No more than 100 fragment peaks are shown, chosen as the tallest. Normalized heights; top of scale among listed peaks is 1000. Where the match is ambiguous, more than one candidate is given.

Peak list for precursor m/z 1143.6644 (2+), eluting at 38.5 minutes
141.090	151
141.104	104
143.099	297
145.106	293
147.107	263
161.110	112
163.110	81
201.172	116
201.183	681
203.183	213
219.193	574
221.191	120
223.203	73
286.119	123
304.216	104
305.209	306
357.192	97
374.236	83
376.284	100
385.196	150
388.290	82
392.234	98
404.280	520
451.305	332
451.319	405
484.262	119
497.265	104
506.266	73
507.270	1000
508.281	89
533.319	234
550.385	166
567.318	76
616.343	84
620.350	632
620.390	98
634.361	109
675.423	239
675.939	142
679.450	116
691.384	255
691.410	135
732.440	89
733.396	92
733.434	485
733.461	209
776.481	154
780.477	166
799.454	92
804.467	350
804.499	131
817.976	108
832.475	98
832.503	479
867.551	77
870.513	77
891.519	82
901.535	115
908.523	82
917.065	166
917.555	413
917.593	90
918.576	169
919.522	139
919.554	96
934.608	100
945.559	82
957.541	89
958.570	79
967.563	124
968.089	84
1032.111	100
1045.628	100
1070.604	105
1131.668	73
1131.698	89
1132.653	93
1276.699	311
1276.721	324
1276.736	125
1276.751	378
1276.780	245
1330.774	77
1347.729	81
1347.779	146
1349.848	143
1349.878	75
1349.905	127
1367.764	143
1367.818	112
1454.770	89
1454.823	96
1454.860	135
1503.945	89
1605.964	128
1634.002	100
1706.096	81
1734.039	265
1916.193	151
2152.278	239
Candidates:
  [+304.2054]-SDIIVSPSILSANFSK[+304.2054], very strong
Molecular formula: C89[13C]14H172N24[15N]2O31 | Precursor mass error: +2.2 ppm | Share of listed intensity explained: 23% | Bonds covered: 10 of 15 | Stretches of unproven order: S1-D2, P7-I9, N13-S15
Peak identities: 305.21: whole tag | 451.32: y1 | 507.27: b2 | 620.35: b3 | 733.43: b4 | 799.45: y4 | 832.50: b5 | 870.51: y5 | 901.54: b6-H2O | 919.55: b6 | 957.54: y6 | 1070.60: y7 | 1367.76: y10 | 1454.82: y11
Probable co-eluting peptide: [+304.2054]-VETGILK[+304.2054]PGMVVTFAPTGLQTEVK[+304.2054], charge 3, m/z 1143.34; its peaks: 533.32: b2 | 550.39: y2 | 780.48: y4 | 917.56: b6 | 1276.74: y9 | 1347.78: y10 | 1349.85: b7 | 1734.04: b11

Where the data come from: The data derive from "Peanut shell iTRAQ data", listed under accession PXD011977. Sampled organism(s): Arachis hypogaea. The sample: run type: fraction series; material: shell; extract: high-pH reversed-phase peptide fraction; itraq channels: mixed treatment conditions. The enzyme used for digestion was trypsin. The instrument was TripleTOF 5600.